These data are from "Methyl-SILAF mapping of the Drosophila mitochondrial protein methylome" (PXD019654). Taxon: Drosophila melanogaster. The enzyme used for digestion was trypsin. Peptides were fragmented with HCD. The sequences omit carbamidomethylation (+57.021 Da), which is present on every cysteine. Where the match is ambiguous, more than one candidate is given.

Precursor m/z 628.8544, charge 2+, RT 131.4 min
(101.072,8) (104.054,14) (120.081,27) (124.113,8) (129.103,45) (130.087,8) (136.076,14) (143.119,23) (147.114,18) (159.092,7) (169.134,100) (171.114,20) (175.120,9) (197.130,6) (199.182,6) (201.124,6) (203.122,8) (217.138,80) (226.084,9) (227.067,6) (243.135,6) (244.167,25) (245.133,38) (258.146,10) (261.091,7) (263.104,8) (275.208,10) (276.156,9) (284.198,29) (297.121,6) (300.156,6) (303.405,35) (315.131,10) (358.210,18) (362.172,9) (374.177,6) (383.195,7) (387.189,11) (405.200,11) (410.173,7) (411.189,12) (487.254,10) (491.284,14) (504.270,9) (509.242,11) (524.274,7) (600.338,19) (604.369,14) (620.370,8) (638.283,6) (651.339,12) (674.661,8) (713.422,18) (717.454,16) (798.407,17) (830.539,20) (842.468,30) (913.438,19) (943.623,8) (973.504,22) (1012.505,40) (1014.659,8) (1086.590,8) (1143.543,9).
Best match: GLLMELIENPK, probability 0.99
PTMs: none; Calculated mass: 1255.6846 Da; Mass error: +7.7 ppm; Matched intensity: 30%; Bond coverage: 9 of 10; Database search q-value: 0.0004; Source protein: UDP-glucuronosyltransferase (Ugt49B1, Q9W2J4); Residues: 429-439; Precursor neutral mass: 1255.694 Da; Stretches of unproven order: G1-L2
Identified fragments:
104.05  immonium M
129.10  y1-H2O
130.09  y1-NH3
143.12  a2
147.11  y1
171.11  b2
244.17  y2
284.20  b3
358.21  y3
374.18  internal LME
487.25  y4
600.34  y5
713.42  y6
842.47  y7
973.50  y8
1086.59  y9